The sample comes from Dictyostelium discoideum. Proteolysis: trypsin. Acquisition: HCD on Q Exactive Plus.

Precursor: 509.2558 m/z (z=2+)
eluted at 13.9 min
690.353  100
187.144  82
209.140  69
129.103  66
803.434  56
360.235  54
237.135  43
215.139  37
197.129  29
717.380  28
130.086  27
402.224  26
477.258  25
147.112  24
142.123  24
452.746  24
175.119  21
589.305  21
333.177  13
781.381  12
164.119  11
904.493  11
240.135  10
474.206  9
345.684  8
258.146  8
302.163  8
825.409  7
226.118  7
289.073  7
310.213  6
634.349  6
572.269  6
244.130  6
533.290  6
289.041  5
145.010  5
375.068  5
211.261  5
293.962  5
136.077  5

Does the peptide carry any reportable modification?
Yes, it is modified: oxidation on M3.

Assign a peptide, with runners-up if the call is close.
HVM(+15.99)TSLGEK
Reliability: near certain

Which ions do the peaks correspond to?
147.112 y1 +K
333.177 y3 +GE
533.290 y5 +SL
634.349 y6 +T
781.381 y7 +M(+15.99)
237.135 b2 +HV
129.103 y1-18
130.086 y1-17
258.146 y2-18
717.380 y7-64
209.140 a2
477.258 precursor-64^2

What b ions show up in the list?
b2.